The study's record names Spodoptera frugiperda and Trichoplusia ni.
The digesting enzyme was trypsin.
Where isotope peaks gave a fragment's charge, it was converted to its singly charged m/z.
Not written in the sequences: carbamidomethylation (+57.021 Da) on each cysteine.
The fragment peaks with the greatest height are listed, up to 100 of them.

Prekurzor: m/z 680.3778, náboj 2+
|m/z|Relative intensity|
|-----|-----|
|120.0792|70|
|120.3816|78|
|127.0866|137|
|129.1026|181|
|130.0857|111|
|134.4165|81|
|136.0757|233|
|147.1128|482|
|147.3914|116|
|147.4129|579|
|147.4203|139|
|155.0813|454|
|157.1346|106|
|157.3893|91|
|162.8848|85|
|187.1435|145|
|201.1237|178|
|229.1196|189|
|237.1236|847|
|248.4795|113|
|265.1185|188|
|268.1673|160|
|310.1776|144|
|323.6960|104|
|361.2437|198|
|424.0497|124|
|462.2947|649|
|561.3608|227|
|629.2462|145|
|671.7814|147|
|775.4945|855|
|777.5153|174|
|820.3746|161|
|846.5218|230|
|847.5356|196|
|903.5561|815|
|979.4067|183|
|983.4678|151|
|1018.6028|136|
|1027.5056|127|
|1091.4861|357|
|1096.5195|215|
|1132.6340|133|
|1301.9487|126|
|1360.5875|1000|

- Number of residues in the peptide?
  Its length is 13 residues.

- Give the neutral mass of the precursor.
  It is 1358.741 Da, since (m/z − 1.00728) × 2 gives that value.

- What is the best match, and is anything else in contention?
  LDNNGATLVTTLK (confidence 0.99)

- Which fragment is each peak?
  y1-H2O at 129.1026 | y1-NH3 at 130.0857 | y1 at 147.1128 | a2 at 201.1237 | b2 at 229.1196 | y3 at 361.2437 | y4 at 462.2947 | y5 at 561.3608 | y7 at 775.4945 | y8 at 846.5218 | y9 at 903.5561

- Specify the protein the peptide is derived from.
  SFRICE_017831 (LOC118273340, A0A2H1VNR4, Spodoptera frugiperda), residues 192 to 204; the same sequence is also encoded elsewhere (other genes: 1).

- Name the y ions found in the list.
  y1, y3, y4, y5, y7, y8 and y9.

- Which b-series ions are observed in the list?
  b2.

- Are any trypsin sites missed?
  No site was missed.